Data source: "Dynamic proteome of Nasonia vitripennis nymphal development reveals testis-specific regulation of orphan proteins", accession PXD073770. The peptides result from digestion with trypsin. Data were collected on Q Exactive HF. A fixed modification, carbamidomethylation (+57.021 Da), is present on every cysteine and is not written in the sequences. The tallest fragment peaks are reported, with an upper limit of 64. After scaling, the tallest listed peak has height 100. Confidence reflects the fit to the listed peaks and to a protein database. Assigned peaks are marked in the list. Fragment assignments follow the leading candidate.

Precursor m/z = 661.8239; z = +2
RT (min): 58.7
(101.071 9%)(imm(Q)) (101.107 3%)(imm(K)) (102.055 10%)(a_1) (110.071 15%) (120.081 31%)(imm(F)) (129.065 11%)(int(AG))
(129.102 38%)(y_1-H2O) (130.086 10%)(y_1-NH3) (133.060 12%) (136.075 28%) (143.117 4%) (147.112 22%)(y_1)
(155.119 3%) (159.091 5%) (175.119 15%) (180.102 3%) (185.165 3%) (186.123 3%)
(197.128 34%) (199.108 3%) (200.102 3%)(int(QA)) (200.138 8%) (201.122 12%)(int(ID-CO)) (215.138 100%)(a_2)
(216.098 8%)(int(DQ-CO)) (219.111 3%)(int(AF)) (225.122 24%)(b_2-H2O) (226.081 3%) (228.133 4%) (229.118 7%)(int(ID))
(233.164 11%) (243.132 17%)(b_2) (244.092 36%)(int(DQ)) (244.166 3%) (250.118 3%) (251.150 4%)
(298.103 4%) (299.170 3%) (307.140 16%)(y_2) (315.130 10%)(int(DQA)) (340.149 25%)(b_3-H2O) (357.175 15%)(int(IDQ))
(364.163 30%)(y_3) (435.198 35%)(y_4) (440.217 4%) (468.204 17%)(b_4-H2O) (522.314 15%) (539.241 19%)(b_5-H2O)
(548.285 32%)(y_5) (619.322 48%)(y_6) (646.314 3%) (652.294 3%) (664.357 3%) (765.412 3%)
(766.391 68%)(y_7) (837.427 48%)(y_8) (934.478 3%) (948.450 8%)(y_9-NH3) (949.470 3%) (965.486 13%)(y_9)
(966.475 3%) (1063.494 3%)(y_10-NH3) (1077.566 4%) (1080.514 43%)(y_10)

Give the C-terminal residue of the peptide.
K (lysine).

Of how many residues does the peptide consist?
12 residues.

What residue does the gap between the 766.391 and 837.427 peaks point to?
A residue mass of 71.037, that of alanine (A), matches the observed gap of 71.036.

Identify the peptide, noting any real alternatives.
EIDQAFALAGCK [99%]

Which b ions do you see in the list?
b2.

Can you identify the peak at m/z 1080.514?
The signal at m/z 1080.514 corresponds to y_10, namely the last 10 residues (DQAFALAGCK), charge 1+.

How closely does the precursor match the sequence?
Calculation gives m/z 661.8241, hence an error of -0.3 ppm.